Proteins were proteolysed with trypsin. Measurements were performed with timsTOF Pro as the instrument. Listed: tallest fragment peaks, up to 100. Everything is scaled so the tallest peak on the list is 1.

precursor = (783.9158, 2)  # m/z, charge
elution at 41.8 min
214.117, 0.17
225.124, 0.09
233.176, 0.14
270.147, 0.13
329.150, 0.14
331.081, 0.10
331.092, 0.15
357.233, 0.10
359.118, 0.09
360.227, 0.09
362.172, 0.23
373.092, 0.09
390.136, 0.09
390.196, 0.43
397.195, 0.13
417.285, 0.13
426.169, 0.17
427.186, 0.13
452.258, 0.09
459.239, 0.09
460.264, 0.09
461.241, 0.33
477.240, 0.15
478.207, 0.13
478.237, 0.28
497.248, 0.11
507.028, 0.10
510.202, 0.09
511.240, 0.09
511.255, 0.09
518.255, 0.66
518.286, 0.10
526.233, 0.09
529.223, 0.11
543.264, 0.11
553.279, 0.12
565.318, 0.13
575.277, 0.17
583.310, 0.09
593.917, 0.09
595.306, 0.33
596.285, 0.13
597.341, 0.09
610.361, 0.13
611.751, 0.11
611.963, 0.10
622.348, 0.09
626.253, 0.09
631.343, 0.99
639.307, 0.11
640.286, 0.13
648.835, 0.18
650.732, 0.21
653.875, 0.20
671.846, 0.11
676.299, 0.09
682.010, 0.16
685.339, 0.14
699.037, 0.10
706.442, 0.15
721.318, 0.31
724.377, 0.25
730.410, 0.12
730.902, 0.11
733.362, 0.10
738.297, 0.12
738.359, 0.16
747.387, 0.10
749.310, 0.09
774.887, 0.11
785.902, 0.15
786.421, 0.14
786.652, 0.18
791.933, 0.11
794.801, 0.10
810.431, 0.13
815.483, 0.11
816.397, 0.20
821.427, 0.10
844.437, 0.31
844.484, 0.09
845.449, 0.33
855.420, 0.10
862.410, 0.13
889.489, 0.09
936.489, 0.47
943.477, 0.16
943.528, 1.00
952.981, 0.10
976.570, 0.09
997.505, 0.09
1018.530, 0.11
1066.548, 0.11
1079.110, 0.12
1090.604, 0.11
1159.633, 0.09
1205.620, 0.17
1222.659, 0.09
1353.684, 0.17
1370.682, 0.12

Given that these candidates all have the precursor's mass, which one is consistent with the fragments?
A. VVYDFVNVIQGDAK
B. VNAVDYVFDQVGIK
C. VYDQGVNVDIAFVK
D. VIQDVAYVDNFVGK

Option: A; peptide: VVYDFVNVIQGDAK.

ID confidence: very strong
Identified fragments:
362.172,int DFV
390.196,y4
426.169,int YDF
477.240,b4
518.255,y5
631.343,y6
730.410,y7
844.437,y8
936.489,b8
943.528,y9
1090.604,y10
1159.633,b10-H2O
1205.620,y11